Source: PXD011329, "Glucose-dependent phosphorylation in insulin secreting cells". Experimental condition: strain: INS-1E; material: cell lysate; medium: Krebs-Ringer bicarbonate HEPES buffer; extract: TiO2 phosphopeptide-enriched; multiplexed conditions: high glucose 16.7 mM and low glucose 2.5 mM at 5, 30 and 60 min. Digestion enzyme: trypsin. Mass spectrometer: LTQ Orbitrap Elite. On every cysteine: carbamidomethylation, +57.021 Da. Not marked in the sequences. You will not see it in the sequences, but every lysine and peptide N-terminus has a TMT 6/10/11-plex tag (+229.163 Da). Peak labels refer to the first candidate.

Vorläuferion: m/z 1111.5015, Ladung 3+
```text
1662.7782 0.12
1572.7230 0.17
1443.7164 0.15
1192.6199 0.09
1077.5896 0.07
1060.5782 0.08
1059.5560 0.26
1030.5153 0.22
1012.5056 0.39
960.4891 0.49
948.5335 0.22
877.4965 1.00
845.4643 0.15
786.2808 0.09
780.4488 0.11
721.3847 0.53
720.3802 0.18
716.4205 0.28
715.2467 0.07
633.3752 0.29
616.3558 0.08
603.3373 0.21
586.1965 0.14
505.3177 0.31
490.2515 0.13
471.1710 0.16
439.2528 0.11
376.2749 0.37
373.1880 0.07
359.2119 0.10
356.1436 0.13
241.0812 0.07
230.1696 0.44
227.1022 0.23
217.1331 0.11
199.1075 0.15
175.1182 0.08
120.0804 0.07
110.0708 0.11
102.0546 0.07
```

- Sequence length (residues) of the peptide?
  Number of residues: 24.

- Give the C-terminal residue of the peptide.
  Lysine, symbol K.

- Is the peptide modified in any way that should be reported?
  Yes. The peptide carries the following: phosphorylation on S9.

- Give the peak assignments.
  immonium E = 102.0546, immonium F = 120.0804, internal-EP-CO = 199.1075, internal-EP = 227.1022, tag ion = 230.1696, internal-EEP = 356.1436, b1 = 359.2119, internal-PFQ = 373.1880, y1 = 376.2749, y5 2+ = 439.2528, internal-PEED = 471.1710, b2 = 490.2515, y2 = 505.3177, internal-PEEDD = 586.1965, b3 = 603.3373, y3-NH3 = 616.3558, y3 = 633.3752, b4 = 716.4205, y4 = 780.4488, b5 = 845.4643, y5 = 877.4965, y6 = 948.5335, b6 = 960.4891, b7 = 1059.5560, b12-H3PO4 = 1572.7230, y12 = 1662.7782

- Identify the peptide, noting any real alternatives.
  EMLLEDVGS[Phospho]EEEPEEDDEAPFQEK (0.99)

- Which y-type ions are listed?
  y1, y2, y3, y4, y5, y6 and y12.